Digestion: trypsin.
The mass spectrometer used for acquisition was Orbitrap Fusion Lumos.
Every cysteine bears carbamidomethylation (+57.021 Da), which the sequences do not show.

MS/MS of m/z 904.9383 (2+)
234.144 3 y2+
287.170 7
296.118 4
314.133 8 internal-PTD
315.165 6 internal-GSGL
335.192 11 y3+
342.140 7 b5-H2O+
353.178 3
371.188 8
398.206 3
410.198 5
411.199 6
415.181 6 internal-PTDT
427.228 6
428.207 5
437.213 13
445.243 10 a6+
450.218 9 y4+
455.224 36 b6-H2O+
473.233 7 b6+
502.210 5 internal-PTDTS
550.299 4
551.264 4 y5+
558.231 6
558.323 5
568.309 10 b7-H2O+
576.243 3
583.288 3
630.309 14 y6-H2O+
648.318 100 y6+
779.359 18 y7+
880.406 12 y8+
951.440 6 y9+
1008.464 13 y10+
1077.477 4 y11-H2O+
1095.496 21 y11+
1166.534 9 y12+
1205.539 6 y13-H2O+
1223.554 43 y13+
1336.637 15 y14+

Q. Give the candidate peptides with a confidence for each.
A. GTGSGLIGASGATMPTDTSK
P(correct): 99%

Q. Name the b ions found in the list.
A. b6.

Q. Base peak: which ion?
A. The ion y6+ accounts for m/z 648.318: the last 6 residues (PTDTSK), charge 1+.

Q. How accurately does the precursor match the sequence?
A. The mass error is -0.1 ppm, as the calculated m/z is 904.9384.